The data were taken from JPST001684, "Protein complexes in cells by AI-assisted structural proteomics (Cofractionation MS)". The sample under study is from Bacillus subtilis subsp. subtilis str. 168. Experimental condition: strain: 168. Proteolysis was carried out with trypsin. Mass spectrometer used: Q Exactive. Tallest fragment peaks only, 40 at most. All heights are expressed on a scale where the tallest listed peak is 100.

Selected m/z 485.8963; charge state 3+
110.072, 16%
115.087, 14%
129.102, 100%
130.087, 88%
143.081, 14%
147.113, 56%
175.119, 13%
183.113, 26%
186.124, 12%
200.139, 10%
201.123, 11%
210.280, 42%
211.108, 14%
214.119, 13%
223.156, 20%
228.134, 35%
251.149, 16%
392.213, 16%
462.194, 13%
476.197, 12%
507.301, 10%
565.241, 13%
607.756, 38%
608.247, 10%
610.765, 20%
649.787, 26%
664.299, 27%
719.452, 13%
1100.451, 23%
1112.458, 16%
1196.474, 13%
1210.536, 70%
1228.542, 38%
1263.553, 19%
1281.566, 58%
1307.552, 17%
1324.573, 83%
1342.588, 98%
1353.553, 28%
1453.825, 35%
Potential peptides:
* INVNTENQISSAK plus a calcium ion in place of two protons (+37.947 Da), site not determined	40%
Measured neutral mass: 1454.667 Da
Fragment annotation: y_1 +K = 147.113; y_4 +SSA = 392.213; y_10^2 = 565.241; y_11 +V = 1228.542; y_12 +N = 1342.588; b_2 +IN = 228.134; y_1-H2O = 129.102; y_1-NH3 = 130.087; y_2-NH3 = 201.123; y_10-NH3 = 1112.458; y_11-H2O = 1210.536; y_12-H2O = 1324.573; b_2-NH3 = 211.108; a_2 = 200.139; int NV-CO = 186.124; int NV = 214.119